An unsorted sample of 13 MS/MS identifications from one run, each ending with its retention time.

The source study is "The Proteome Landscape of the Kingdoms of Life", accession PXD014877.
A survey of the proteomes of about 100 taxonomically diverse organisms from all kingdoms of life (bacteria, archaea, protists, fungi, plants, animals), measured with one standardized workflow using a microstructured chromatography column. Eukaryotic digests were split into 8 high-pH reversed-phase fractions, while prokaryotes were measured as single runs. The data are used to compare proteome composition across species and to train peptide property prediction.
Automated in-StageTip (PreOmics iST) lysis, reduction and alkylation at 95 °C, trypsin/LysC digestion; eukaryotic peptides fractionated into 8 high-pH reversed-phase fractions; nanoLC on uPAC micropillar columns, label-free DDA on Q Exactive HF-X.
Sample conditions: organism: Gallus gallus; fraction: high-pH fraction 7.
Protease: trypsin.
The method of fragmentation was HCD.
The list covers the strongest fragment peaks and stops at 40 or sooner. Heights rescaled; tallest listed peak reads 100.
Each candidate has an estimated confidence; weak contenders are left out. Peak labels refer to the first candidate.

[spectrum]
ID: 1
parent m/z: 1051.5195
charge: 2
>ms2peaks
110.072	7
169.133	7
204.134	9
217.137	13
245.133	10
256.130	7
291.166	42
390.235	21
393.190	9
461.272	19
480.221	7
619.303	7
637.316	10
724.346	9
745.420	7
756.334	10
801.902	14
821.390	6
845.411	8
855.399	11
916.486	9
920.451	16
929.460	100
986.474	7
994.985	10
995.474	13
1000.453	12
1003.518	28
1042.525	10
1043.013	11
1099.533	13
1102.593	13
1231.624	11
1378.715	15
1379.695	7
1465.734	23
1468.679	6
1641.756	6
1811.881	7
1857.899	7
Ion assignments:
* 110.07 = Imm-H
* 204.13 = y_2
* 217.14 = a_2
* 245.13 = b_2
* 256.13 = internal-PAS
* 291.17 = y_3
* 390.24 = y_4
* 393.19 = internal-PASH
* 461.27 = y_5
* 480.22 = internal-PASHS
* 619.30 = b_6-H2O
* 637.32 = b_6
* 724.35 = b_7
* 745.42 = y_8
* 756.33 = b_15-NH3++
* 801.90 = y_16++
* 821.39 = b_16++
* 845.41 = y_17++
* 916.49 = y_10
* 920.45 = y_19-H2O++
* 929.46 = y_19++
* 986.47 = y_11-NH3
* 994.99 = y_20++
* 1000.45 = b_9
* 1003.52 = y_11
* 1042.53 = prec-H2O++
* 1043.01 = prec-NH3++
* 1099.53 = b_10
* 1102.59 = y_12
* 1231.62 = y_13
* 1378.72 = y_14
* 1465.73 = y_15
* 1641.76 = b_16
* 1811.88 = b_18
* 1857.90 = y_19
Proposed peptide: IMPASHSFEVSGNGNLAVSGK
Est. probability: 0.99
Alternative assignments: nothing close
Eluted at 98.3 min

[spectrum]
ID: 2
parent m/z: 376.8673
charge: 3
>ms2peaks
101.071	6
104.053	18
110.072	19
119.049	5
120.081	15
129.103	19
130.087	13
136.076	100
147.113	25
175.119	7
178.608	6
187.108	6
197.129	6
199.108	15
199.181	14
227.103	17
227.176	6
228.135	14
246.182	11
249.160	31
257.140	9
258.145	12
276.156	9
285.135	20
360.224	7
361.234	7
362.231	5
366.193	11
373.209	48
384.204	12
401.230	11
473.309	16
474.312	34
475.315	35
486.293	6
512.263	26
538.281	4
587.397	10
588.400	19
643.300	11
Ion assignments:
* 101.07 = Imm-Q
* 104.05 = Imm-M
* 110.07 = Imm-H
* 120.08 = Imm-F
* 129.10 = y_1-H2O
* 130.09 = y_1-NH3
* 147.11 = y_1
* 187.11 = y_3++
* 257.14 = a_2
* 258.15 = y_2-H2O
* 276.16 = y_2
* 285.14 = b_2
* 366.19 = b_3-H2O
* 373.21 = y_3
* 384.20 = b_3
* 486.29 = y_4
* 512.26 = b_4
* 643.30 = b_5
Proposed peptide: HFVQMLPEK
Est. probability: 0.99
Alternative assignments: nothing close
Eluted at 78.4 min

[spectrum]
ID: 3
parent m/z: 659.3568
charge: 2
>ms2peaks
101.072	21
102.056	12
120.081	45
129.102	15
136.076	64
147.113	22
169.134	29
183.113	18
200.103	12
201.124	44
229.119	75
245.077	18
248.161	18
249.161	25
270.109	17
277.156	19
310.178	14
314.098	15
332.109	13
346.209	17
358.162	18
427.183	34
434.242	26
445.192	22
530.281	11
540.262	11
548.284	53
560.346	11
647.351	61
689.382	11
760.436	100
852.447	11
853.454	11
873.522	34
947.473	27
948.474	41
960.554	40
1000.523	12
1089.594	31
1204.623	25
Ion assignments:
* 102.06 = Imm-E
* 129.10 = y_1-H2O
* 147.11 = y_1
* 201.12 = a_2
* 229.12 = b_2
* 245.08 = internal-DE
* 248.16 = y_2
* 314.10 = internal-DES-H2O
* 332.11 = internal-DES
* 358.16 = b_3
* 427.18 = b_4-H2O
* 434.24 = y_3
* 445.19 = b_4
* 540.26 = b_5-H2O
* 548.28 = y_4
* 647.35 = y_5
* 760.44 = y_6
* 873.52 = y_7
* 960.55 = y_8
* 1089.59 = y_9
* 1204.62 = y_10
Proposed peptide: LDESILVNWTK
Est. probability: 0.99
Alternative assignments: nothing close
Eluted at 149.1 min

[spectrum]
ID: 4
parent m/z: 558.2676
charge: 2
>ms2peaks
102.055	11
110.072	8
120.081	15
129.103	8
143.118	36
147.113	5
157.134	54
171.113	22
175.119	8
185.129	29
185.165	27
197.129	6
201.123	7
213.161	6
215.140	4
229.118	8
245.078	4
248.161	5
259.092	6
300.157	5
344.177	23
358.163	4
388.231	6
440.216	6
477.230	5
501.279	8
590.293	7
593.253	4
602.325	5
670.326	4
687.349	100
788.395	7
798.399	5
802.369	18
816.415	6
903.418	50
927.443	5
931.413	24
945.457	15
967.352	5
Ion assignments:
* 102.06 = Imm-E
* 157.13 = a_2
* 175.12 = y_1
* 185.13 = b_2
* 245.08 = internal-ED
* 344.18 = y_6++
* 358.16 = internal-LED
* 388.23 = y_3
* 590.29 = y_5
* 687.35 = y_6
* 802.37 = y_7
* 931.41 = y_8
Proposed peptide: ALEDPSDNVR
Est. probability: 0.99
Alternative assignments: nothing close
Apparently also in the isolation window: AVEEPLNDTK, charge 2, m/z 558.28; its peaks: y_1 147.11, b_2 171.11, y_2 248.16, b_3 300.16, y_4 477.23, y_7 816.42, y_8 945.46
Eluted at 49.5 min

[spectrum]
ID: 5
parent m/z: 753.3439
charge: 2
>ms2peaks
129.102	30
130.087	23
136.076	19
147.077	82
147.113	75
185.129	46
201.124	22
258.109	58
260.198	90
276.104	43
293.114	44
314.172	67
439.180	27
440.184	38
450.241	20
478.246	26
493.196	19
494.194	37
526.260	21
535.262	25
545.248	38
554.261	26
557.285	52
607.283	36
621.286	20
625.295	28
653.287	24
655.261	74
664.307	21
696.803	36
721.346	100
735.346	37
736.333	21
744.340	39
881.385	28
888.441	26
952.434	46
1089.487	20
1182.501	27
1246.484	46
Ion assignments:
* 129.10 = y_1-H2O
* 130.09 = y_1-NH3
* 147.11 = y_1
* 201.12 = b_2
* 260.20 = y_2
* 526.26 = a_5
* 545.25 = y_9++
* 554.26 = b_5
* 607.28 = b_6-H2O
* 621.29 = y_11-CH4SO++
* 625.30 = b_6
* 653.29 = y_11++
* 696.80 = y_12++
* 721.35 = prec-CH4SO++
* 744.34 = prec-H2O++
* 881.39 = y_7
* 952.43 = y_8
* 1089.49 = y_9
* 1246.48 = b_11
Proposed peptide: LSSEHATEM(+15.99)EDIK
Est. probability: 0.99
Alternative assignments: nothing close
Eluted at 37.7 min

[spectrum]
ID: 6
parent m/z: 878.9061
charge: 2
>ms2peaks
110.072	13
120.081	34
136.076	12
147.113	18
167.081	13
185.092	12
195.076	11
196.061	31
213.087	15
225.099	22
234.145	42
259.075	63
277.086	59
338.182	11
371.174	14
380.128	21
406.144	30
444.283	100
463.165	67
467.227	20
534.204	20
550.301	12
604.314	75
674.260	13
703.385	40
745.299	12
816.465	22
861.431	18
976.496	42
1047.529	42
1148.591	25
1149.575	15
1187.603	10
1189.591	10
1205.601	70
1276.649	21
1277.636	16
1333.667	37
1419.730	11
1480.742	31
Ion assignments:
* 120.08 = Imm-F
* 147.11 = y_1
* 213.09 = b_2-CH4SO
* 234.15 = y_2
* 259.08 = b_2-H2O
* 277.09 = b_2
* 371.17 = internal-C(+57.02)PI
* 406.14 = b_3-H2O
* 444.28 = y_4
* 463.17 = b_4-H2O
* 534.20 = b_5-H2O
* 604.31 = y_5
* 703.39 = y_6
* 816.47 = y_7
* 976.50 = y_8
* 1047.53 = y_9
* 1148.59 = y_10
* 1187.60 = y_11-H2O
* 1205.60 = y_11
* 1276.65 = y_12
* 1333.67 = y_13
* 1480.74 = y_14
Proposed peptide: EM(+15.99)FGAGTAC(+57.02)IVC(+57.02)PISK
Est. probability: 0.99
Alternative assignments: nothing close
Eluted at 115.2 min

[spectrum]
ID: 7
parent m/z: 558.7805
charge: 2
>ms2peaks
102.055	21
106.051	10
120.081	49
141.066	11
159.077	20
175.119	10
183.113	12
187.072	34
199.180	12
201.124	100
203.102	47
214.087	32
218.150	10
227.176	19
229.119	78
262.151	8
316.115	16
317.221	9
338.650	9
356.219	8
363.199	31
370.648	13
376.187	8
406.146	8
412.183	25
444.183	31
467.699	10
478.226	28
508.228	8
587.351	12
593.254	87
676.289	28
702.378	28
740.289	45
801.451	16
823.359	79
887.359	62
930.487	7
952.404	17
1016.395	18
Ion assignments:
* 102.06 = Imm-E
* 159.08 = a_2
* 187.07 = b_2
* 201.12 = y_2-NH3
* 218.15 = y_2
* 316.12 = b_3
* 317.22 = y_3
* 587.35 = y_6
* 702.38 = y_7
* 801.45 = y_8
* 930.49 = y_9
Proposed peptide: GEEVDGNVVAK
Est. probability: 0.99
Alternative assignments: nothing close
Apparently also in the isolation window: VEFM(+15.99)DDTSR, charge 2, m/z 558.24; its peaks: y_1 175.12, b_2 229.12, y_2 262.15, y_3 363.20, b_3 376.19, y_4 478.23, y_5 593.25, y_6 740.29, y_7 887.36, y_8 1016.40
Eluted at 45.4 min

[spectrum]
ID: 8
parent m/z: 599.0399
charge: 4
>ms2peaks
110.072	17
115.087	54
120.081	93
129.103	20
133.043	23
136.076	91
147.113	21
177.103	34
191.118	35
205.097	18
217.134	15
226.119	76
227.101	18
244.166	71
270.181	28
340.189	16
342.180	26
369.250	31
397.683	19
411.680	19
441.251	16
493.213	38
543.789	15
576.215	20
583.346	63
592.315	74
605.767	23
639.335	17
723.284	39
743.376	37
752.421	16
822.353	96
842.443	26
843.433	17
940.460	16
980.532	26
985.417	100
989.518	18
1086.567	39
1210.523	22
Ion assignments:
* 110.07 = Imm-H
* 120.08 = Imm-F
* 129.10 = y_1-H2O
* 133.04 = Imm-C(cam)
* 136.08 = Imm-Y
* 147.11 = y_1
* 226.12 = internal-PQ
* 227.10 = internal-PE
* 244.17 = y_2
* 340.19 = internal-PEL
* 342.18 = internal-PPF
* 411.68 = b_7++
* 441.25 = internal-PPFV
* 493.21 = b_8++
* 543.79 = y_9++
* 576.22 = b_5
* 583.35 = y_5
* 592.32 = y_10++
* 605.77 = b_10++
* 723.28 = b_6
* 743.38 = y_6
* 822.35 = b_7
* 842.44 = y_7
* 985.42 = b_8
* 989.52 = y_8
* 1086.57 = y_9
* 1210.52 = b_10
Proposed peptide: DAHHDFVYPQPPFVC(+57.02)PELPK
Est. probability: 0.99
Alternative assignments: nothing close
Eluted at 153.5 min

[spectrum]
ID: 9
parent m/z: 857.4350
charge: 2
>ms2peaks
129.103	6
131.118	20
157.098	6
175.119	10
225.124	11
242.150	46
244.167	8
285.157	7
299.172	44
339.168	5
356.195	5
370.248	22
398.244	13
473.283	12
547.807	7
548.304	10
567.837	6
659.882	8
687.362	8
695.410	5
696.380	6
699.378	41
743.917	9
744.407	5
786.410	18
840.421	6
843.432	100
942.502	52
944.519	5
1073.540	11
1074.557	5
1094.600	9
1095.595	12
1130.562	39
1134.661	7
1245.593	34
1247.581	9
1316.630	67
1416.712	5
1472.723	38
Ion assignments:
* 129.10 = internal-GV-CO
* 157.10 = internal-GV
* 175.12 = y_1
* 225.12 = b_2-NH3
* 242.15 = b_2
* 285.16 = internal-QGV
* 299.17 = b_3
* 356.20 = internal-QGVA
* 370.25 = a_4
* 398.24 = b_4
* 473.28 = y_4
* 699.38 = y_6
* 786.41 = y_7
* 843.43 = y_8
* 942.50 = y_9
* 1073.54 = y_10
* 1130.56 = y_11
* 1245.59 = y_12
* 1316.63 = y_13
* 1472.72 = y_15
Proposed peptide: LQGVADGMVGSPEGQLR
Est. probability: 0.99
Alternative assignments: nothing close
Eluted at 103.0 min

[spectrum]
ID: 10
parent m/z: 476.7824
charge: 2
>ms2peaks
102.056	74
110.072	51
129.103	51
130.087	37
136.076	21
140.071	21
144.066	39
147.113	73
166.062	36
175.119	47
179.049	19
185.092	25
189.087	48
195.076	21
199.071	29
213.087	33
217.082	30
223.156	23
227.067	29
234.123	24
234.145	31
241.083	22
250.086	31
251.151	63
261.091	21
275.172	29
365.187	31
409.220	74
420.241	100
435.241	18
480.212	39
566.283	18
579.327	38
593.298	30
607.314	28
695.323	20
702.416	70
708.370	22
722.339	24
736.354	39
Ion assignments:
* 110.07 = Imm-H
* 129.10 = y_1-H2O
* 130.09 = y_1-NH3
* 147.11 = y_1
* 223.16 = a_2
* 251.15 = b_2
* 275.17 = y_3
* 420.24 = y_8++
* 702.42 = y_7
Proposed peptide: LHNSLIGAK
Est. probability: 0.99
Alternative assignments: nothing close
Eluted at 47.1 min

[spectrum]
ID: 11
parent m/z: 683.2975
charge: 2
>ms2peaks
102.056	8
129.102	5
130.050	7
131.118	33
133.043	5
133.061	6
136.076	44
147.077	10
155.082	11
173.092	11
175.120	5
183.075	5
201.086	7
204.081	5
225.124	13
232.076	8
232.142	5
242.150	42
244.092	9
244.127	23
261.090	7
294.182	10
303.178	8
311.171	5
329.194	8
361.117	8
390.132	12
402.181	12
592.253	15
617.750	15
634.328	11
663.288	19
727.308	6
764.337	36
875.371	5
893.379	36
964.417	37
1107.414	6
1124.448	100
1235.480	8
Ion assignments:
* 102.06 = Imm-E
* 133.04 = Imm-C(cam)
* 155.08 = internal-TA-H2O
* 173.09 = internal-TA
* 175.12 = y_1
* 183.08 = internal-AE-H2O
* 201.09 = internal-AE
* 204.08 = internal-C(+57.02)A-CO
* 225.12 = b_2-NH3
* 232.08 = internal-C(+57.02)A
* 232.14 = y_2
* 242.15 = b_2
* 303.18 = y_3
* 361.12 = internal-C(+57.02)AE
* 402.18 = b_3
* 592.25 = y_5
* 617.75 = y_11-H2O++
* 663.29 = y_6
* 764.34 = y_7
* 875.37 = y_8-H2O
* 893.38 = y_8
* 964.42 = y_9
* 1107.41 = y_10-NH3
* 1124.45 = y_10
* 1235.48 = y_11-NH3
Proposed peptide: LQC(+57.02)AETAC(+57.02)EAGR
Est. probability: 0.99
Alternative assignments: nothing close
Eluted at 36.5 min

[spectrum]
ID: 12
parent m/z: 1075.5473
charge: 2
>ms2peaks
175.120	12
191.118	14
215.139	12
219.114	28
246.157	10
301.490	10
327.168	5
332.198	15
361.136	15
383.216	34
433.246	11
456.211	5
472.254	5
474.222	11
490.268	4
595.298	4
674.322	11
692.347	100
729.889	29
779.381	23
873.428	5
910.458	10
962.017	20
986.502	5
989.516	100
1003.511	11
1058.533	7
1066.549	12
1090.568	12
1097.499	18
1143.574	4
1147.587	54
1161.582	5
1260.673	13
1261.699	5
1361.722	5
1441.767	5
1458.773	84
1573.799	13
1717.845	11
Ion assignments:
* 175.12 = y_1
* 191.12 = a_2
* 215.14 = internal-LT
* 219.11 = b_2
* 246.16 = y_2
* 332.20 = b_3
* 361.14 = internal-TGSD
* 383.22 = y_3
* 433.25 = b_4
* 472.25 = b_5-H2O
* 490.27 = b_5
* 595.30 = y_5
* 674.32 = b_7-H2O
* 692.35 = y_6
* 729.89 = y_14++
* 779.38 = y_7
* 989.52 = y_9
* 1003.51 = b_10
* 1066.55 = prec-H2O++
* 1090.57 = y_10
* 1143.57 = b_12-H2O
* 1147.59 = y_11
* 1161.58 = b_12
* 1260.67 = y_12
* 1361.72 = y_13
* 1573.80 = y_15
* 1717.85 = y_17
Proposed peptide: AFLTGSDPTLGTPLSPPDHAR
Est. probability: 0.99
Alternative assignments: nothing close
Eluted at 134.1 min

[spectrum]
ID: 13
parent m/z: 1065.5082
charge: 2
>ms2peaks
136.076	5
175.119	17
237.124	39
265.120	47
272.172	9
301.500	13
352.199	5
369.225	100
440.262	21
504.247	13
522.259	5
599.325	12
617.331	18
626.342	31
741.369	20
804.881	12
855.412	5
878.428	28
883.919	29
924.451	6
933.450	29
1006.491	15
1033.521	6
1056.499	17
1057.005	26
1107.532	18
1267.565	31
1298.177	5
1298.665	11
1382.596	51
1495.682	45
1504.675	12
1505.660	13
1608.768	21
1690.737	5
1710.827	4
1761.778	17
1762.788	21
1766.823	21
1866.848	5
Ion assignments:
* 136.08 = Imm-Y
* 175.12 = y_1
* 237.12 = a_2
* 265.12 = b_2
* 272.17 = y_2
* 352.20 = y_3-NH3
* 369.23 = y_3
* 440.26 = y_4
* 504.25 = b_5-H2O
* 522.26 = b_5
* 617.33 = b_6-H2O
* 626.34 = y_5
* 741.37 = y_6
* 804.88 = y_13++
* 855.41 = y_14++
* 878.43 = y_7
* 883.92 = y_15++
* 924.45 = y_16-H2O++
* 933.45 = y_16++
* 1006.49 = y_8
* 1056.50 = prec-H2O++
* 1057.01 = prec-NH3++
* 1107.53 = y_9
* 1267.57 = y_10
* 1382.60 = y_11
* 1495.68 = y_12
* 1504.68 = b_13
* 1608.77 = y_13
* 1690.74 = b_14
* 1761.78 = b_15
* 1762.79 = b_15 isotope
* 1766.82 = y_15
Proposed peptide: TYVGTLLDC(+57.02)TQHDWAPPR
Est. probability: 0.99
Alternative assignments: nothing close
Eluted at 141.7 min